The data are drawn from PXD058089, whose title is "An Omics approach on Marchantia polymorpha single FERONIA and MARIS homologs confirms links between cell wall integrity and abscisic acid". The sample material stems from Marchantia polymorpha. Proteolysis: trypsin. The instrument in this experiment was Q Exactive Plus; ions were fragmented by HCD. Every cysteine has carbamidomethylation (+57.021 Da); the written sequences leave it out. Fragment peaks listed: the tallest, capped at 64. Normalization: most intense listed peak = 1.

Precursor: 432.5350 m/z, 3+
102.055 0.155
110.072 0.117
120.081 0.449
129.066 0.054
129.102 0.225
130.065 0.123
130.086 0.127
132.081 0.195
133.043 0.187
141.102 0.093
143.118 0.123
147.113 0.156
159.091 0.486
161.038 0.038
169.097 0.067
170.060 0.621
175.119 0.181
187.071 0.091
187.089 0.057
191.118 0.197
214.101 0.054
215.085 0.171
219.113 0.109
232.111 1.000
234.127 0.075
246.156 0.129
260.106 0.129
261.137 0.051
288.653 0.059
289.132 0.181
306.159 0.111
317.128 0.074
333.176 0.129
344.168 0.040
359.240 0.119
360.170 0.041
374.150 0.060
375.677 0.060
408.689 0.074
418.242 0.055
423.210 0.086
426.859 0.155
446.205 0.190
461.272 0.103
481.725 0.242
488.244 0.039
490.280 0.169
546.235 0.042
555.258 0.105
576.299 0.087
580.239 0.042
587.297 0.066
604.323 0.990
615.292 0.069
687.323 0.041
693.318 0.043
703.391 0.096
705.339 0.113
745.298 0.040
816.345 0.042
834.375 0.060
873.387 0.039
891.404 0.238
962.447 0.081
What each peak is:
mz,ion
147.113,y1
333.176,y3
461.272,y4
576.299,y5
288.653,y5++
705.339,y6
834.375,y7
891.404,y8
446.205,y8++
962.447,y9
481.725,y9++
555.258,y10++
129.102,y1-H2O
130.086,y1-NH3
687.323,y6-H2O
344.168,y6-H2O++
408.689,y7-H2O++
873.387,y8-H2O
306.159,a2
426.859,p-NH3+++
102.055,imm(E)
120.081,imm(F)
159.091,imm(W)
Putative peptide: WFAGEEDKGEK (prob. 99%)
Modified residues: none
Theoretical neutral mass: 1294.5830 Da
Mass error: +0.1 ppm
Matched intensity: 36%
Cleavages seen: 9 of 10
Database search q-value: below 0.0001
Stretches of unproven order: G9-E10